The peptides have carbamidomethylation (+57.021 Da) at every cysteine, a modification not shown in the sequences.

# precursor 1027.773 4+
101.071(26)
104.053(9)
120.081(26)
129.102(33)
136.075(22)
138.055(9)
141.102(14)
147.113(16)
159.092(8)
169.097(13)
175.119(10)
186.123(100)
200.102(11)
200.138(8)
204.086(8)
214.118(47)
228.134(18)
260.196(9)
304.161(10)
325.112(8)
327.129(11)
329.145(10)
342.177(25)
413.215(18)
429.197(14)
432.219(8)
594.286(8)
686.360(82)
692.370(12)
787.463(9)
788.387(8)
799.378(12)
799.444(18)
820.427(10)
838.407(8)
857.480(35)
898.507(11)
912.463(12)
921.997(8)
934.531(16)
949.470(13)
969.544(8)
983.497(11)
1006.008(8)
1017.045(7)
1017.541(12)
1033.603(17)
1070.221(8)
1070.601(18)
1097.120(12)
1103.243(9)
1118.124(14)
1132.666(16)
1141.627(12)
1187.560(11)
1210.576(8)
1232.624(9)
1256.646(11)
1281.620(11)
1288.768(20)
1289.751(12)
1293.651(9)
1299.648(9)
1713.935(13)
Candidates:
  NVQAEEMVEFSSGLKGMSLNLEPDNVGVVVFGNDKLIK via the M+1 peak (45%)
  NVQAEEMVEFSSGLKGMSLN(+0.98)LEPDNVGVVVFGNDKLIK (40%)
From protein: ATP synthase F(1) complex subunit alpha, mitochondrial (ATP5F1A, P25705)
Residues: 89-126
Annotated peaks, assuming the first: 101.071 is imm(Q), 104.053 is imm(M), 120.081 is imm(F), 129.102 is y1-H2O+, 147.113 is y1+, 186.123 is a2+, 214.118 is b2+, 260.196 is y2+, 327.129 is int. PDN, 329.145 is int. QAE, 342.177 is b3+, 413.215 is b4+, 787.463 is y7+, 857.480 is y16++, 921.997 is y17++, 934.531 is y8+, 969.544 is y18-H2O++, 1033.603 is y9+, 1132.666 is y10+, 1288.768 is y12+, 1713.935 is y16+

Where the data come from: Species sampled: Homo sapiens. Digested with trypsin. Peptide fragmentation: HCD.